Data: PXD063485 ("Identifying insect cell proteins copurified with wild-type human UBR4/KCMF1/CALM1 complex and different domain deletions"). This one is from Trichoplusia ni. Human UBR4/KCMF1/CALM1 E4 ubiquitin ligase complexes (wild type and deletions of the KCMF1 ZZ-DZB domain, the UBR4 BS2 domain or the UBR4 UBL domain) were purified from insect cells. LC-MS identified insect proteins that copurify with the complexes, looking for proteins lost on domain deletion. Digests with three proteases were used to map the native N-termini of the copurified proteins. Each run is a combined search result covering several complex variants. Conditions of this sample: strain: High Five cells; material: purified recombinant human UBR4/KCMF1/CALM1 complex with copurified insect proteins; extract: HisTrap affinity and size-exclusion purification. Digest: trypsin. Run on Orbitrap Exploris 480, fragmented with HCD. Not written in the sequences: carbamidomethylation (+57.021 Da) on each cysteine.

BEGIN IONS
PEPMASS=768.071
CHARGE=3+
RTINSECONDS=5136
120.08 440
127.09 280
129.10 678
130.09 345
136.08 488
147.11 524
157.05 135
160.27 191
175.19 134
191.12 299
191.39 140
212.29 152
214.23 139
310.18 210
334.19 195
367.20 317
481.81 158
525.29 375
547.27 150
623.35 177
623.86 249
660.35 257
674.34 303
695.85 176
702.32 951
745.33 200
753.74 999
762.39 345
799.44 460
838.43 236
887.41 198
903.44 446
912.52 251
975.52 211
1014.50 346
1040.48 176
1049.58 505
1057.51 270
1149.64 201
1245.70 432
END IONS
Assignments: 120.08: F immonium; 129.10: y1-H2O; 130.09: y1-NH3; 136.08: Y immonium; 147.11: y1; 191.12: a2; 310.18: y2; 334.19: internal PVH; 367.20: y3; 525.29: y9^2; 623.35: y11^2; 623.86: y11^2 M+1; 695.85: b12^2; 702.32: b6; 762.39: precursor-NH3^3; 799.44: y7; 838.43: b15^2; 912.52: y8; 1040.48: b9-NH3; 1049.58: y9; 1057.51: b9; 1245.70: y11
Proposed peptides: {"AFPRDDPSK(+43.01)PVHLTAFIGYK": 0.25, "(+43.01)-AFPRDDPSKPVHLTAFIGYK": 0.15}
These differ only in where the modification sits.